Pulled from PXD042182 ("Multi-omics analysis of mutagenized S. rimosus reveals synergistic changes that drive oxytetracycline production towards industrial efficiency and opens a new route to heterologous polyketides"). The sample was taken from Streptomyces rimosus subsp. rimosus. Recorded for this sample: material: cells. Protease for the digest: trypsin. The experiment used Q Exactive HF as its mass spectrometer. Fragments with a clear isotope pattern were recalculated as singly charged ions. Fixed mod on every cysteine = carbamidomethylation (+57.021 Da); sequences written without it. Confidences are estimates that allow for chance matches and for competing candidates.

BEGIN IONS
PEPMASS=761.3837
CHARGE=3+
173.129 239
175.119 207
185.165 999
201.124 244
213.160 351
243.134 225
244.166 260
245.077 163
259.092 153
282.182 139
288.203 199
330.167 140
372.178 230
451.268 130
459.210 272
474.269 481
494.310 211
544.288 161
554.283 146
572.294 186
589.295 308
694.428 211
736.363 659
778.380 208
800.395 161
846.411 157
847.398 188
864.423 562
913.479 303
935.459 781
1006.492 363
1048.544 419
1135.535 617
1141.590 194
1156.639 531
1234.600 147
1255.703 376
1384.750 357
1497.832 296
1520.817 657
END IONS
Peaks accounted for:
y1: 175.119
y2: 288.203
y4: 474.269
y5: 589.295
y6: 736.363
y7: 864.423
y8: 935.459
y9: 1048.544
b7: 778.380
b9: 1006.492
b10: 1135.535
b11: 1234.600
y7-H2O: 846.411
y7-NH3: 847.398
internal VL-CO: 185.165
internal VL: 213.160
internal EL: 243.134
internal DE: 245.077
Candidate: YPVFAEALDEVLAQFDGELR, 99%
Mods: none; Chemical formula: C105H156N24O33; Theoretical neutral mass: 2281.1267 Da; Bonds covered: 11 of 19; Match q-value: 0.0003; Protein: Phenolphthiocerol synthesis polyketide synthase type I Pks15/1 (SRIMR7_01755, A0ABY3YSW9); Taxon: Streptomyces rimosus; Neutral mass: 2281.129 Da